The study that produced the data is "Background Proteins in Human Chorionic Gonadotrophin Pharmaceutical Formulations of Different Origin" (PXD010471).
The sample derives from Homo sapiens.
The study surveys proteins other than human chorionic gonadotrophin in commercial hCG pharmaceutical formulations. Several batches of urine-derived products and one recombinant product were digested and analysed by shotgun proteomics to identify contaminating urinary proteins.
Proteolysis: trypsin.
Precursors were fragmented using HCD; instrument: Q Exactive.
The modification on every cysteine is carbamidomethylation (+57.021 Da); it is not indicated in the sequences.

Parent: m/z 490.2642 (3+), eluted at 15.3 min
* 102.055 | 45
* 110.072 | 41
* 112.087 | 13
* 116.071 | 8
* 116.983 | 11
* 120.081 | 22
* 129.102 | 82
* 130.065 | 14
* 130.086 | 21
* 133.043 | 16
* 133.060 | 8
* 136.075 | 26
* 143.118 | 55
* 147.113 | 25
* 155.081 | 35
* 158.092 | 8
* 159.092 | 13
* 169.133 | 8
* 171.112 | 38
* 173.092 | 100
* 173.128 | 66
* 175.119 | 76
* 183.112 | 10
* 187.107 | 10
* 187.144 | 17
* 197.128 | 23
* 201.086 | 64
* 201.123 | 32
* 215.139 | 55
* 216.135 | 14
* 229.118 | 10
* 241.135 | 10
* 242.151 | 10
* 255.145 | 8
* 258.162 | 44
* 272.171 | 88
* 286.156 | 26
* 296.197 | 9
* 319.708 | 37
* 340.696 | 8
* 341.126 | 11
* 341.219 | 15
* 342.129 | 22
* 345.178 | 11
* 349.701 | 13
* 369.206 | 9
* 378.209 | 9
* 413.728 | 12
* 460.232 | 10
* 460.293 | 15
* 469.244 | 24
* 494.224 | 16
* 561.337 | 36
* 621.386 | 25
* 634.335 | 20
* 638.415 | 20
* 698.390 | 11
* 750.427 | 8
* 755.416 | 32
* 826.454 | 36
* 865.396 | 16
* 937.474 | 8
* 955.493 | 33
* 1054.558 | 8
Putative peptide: AELTVEAGHTATLR (almost certain, 99%)
PTMs: none
Calculated monoisotopic mass: 1467.7682 Da
Matched intensity: 42%
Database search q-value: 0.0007
Species: Homo sapiens
Precursor neutral mass: 1467.771 Da
Specificity: one end was not made by the enzyme
Peaks accounted for: 102.055: imm. E, 110.072: imm. H, 112.087: imm. R-NH3, 158.092: y1-NH3, 173.092: a2, 175.119: y1, 201.086: b2, 272.171: y5-H2O^2, 340.696: y6-H2O^2, 349.701: y6^2, 369.206: y7-H2O^2, 378.209: y7^2, 413.728: y8^2, 460.293: y4, 469.244: y9-H2O^2, 561.337: y5, 698.390: y6, 755.416: y7, 826.454: y8, 937.474: y9-H2O, 955.493: y9, 1054.558: y10